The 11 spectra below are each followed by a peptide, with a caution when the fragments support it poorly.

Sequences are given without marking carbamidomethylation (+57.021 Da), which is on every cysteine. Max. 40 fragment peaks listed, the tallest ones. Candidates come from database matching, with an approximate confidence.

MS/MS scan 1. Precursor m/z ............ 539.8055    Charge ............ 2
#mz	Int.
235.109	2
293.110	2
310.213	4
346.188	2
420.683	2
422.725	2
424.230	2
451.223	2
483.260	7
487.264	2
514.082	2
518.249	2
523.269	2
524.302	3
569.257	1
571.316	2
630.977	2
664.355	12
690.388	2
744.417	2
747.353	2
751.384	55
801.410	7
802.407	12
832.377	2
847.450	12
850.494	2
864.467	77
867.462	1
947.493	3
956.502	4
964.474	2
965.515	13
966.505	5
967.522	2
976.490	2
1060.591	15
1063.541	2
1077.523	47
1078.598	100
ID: LTISK(+86.04)DTSK
Assignment confidence: weak
Runners-up: LTISKDTSK(+86.04) - very weak
Positional isomers that this scan does not fully resolve.
Fragment assignments under the best match:
664.355 → y5+
751.384 → y6+
864.467 → y7+
965.515 → y8+
483.260 → y8++
744.417 → b6+
847.450 → y7-NH3+
424.230 → y7-NH3++
947.493 → y8-H2O+
310.213 → b3-H2O+
1078.598 → precursor+
518.249 → internal SK(+86.04)DT

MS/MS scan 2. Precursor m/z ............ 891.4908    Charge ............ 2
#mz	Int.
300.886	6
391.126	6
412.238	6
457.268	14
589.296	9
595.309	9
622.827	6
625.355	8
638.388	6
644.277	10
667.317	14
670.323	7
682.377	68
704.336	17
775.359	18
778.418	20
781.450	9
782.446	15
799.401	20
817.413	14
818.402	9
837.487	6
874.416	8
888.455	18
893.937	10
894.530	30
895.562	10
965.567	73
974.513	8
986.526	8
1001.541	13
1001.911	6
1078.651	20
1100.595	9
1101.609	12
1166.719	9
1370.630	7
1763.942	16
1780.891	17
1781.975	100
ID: LLETCSIALVGK(+86.04)YTK
Assignment confidence: moderate
Runners-up: LLETCSIALVGKYTK(+86.04) - very weak
Positional isomers that this scan does not fully resolve.
Fragment assignments under the best match:
625.355 → y4+
682.377 → y5+
781.450 → y6+
894.530 → y7+
965.567 → y8+
1078.651 → y9+
778.418 → y13++
457.268 → b4+
704.336 → b6+
817.413 → b7+
888.455 → b8+
1001.541 → b9+
1100.595 → b10+
799.401 → b7-H2O+
1781.975 → precursor+
391.126 → internal ETC

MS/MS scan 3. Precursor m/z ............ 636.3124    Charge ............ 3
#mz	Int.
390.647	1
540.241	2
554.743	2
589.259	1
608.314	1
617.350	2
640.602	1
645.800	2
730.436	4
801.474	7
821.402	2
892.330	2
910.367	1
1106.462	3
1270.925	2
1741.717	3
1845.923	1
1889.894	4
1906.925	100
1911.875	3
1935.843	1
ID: YSQHDM(+15.99)NK(+86.04)ALDLELK
Assignment confidence: weak
Fragment assignments:
617.350 → y5+
730.436 → y6+
801.474 → y7+
892.330 → b7+
1106.462 → b8+
589.259 → b9++
645.800 → b10++
1906.925 → precursor+

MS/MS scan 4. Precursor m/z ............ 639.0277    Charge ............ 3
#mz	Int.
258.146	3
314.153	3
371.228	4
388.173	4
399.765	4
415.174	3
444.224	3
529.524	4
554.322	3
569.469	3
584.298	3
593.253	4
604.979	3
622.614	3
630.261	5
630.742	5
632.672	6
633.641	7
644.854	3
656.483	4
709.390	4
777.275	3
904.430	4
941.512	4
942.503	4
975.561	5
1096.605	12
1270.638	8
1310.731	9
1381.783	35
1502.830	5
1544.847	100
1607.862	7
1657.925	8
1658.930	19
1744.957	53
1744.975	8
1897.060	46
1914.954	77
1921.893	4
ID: none found

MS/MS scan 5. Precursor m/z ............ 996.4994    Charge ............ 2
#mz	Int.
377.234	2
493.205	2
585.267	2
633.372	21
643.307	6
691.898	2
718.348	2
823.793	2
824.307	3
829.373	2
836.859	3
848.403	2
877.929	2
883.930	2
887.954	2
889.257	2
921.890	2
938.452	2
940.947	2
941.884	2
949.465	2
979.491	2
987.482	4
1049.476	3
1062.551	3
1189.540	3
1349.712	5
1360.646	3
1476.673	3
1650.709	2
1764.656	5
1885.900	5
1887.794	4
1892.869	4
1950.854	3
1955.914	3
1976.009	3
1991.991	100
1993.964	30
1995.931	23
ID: GQESAGIVTSDGSAVPK(+86.04)FR
Assignment confidence: very weak
Fragment assignments:
633.372 → y4+
1062.551 → y9+
1349.712 → y12+
643.307 → b7+
1189.540 → b13+

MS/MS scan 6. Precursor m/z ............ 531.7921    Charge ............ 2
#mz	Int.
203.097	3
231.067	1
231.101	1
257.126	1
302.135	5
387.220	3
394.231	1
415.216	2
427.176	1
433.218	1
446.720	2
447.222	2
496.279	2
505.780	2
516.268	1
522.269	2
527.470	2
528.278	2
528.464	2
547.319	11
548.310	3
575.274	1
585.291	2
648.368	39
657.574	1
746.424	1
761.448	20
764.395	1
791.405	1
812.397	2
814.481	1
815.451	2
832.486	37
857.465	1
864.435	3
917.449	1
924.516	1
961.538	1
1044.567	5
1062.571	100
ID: TEALTSAK(+86.04)R
Assignment confidence: strong
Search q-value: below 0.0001
Fragment assignments:
547.319 → y4+
648.368 → y5+
761.448 → y6+
832.486 → y7+
961.538 → y8+
231.101 → b2+
302.135 → b3+
415.216 → b4+
516.268 → b5+
814.481 → y7-H2O+
815.451 → y7-NH3+
585.291 → b6-H2O+

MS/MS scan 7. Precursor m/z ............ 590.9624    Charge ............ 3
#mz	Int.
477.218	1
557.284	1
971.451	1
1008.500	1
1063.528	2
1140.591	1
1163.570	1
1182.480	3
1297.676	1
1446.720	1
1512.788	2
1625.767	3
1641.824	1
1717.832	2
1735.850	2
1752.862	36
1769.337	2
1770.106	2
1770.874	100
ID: EEK(+86.04)YKDAIHFYNK
Assignment confidence: very weak
Runners-up: EEKYK(+86.04)DAIHFYNK - very weak; EEKYKDAIHFYNK(+86.04) - very weak
Positional isomers that this scan does not fully resolve.
Fragment assignments under the best match:
1512.788 → y11+
1641.824 → y12+
1063.528 → b8+
1770.874 → precursor+

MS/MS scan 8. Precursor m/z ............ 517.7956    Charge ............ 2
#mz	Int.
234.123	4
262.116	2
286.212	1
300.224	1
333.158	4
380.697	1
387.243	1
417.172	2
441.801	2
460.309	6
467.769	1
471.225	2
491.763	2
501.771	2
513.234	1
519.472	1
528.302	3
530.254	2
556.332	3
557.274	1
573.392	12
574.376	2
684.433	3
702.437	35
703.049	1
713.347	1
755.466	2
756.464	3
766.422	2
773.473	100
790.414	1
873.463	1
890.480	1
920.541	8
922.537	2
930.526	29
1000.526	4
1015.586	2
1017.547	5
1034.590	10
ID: NFAELK(+86.04)VK
Assignment confidence: moderate
Runners-up: NFAELKVK(+86.04) - very weak
Positional isomers that this scan does not fully resolve.
Fragment assignments under the best match:
460.309 → y3+
573.392 → y4+
702.437 → y5+
773.473 → y6+
387.243 → y6++
920.541 → y7+
262.116 → b2+
333.158 → b3+
684.433 → y5-H2O+
755.466 → y6-H2O+
756.464 → y6-NH3+
557.274 → b5-H2O+
234.123 → a2+
528.302 → internal AELK(+86.04)
556.332 → internal ELK(+86.04)V

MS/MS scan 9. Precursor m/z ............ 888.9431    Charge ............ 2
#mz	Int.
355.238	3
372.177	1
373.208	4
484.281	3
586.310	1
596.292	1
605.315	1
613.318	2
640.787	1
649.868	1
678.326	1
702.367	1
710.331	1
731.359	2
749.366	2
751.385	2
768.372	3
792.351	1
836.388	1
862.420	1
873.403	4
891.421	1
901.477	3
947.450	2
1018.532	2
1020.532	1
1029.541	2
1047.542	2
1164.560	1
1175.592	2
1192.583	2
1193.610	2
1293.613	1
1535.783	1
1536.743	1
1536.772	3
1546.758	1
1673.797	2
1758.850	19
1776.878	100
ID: QILEENYGQK(+86.04)DPEK
Assignment confidence: weak
Fragment assignments:
373.208 → y3+
702.367 → y5+
1164.560 → y9+
1293.613 → y10+
768.372 → y12++
355.238 → b3+
484.281 → b4+
613.318 → b5+
947.450 → b8+
596.292 → b5-NH3+
710.331 → b6-NH3+
873.403 → b7-NH3+
1776.878 → precursor+

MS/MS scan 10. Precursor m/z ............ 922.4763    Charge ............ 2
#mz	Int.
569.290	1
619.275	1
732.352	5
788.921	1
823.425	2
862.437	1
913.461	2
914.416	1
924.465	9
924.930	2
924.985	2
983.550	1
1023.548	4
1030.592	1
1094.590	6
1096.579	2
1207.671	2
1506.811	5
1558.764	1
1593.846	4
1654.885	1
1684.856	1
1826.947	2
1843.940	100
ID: YSSPTTIATVM(+15.99)SLSK(+86.04)R
Assignment confidence: very weak
Fragment assignments:
823.425 → y6+
1023.548 → y8+
1094.590 → y9+
1207.671 → y10+
1506.811 → y13+
1593.846 → y14+
1030.592 → y9-CH4SO+
788.921 → y14-NH3++
619.275 → b6-H2O+
732.352 → b7-H2O+
913.461 → precursor-H2O++
1843.940 → precursor+

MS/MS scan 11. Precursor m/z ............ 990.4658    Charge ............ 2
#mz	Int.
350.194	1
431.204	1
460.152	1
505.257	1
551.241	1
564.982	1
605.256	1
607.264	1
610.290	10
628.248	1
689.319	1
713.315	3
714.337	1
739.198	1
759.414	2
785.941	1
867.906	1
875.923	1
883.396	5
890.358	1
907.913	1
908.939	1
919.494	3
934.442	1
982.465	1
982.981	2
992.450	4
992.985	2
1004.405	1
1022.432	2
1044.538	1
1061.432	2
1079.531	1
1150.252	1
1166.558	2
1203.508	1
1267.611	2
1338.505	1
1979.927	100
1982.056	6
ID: K(+86.04)YDGYTSCPLVTGYNR
Assignment confidence: weak
Fragment assignments:
610.290 → y5+
919.494 → y8+
1079.531 → y9+
1166.558 → y10+
1267.611 → y11+
883.396 → y15++
713.315 → b5+
1061.432 → b8+
1979.927 → precursor+

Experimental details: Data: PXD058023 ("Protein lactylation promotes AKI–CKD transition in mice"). The sample material stems from Mus musculus. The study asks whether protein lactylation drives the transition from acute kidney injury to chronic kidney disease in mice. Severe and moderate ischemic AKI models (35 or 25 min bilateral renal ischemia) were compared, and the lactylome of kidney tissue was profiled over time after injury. Kidney tissue ground in liquid nitrogen and lysed in 8 M urea with deacetylase inhibitors (NAM, TSA). Proteins reduced with DTT, alkylated with iodoacetamide and digested with trypsin. Lactyl-lysine peptides enriched, analysed by LC-MS/MS on a timsTOF Pro. Digest: trypsin. Data were collected on timsTOF Pro. Processing: isotope clusters collapsed and converted to charge 1; other peaks left as measured.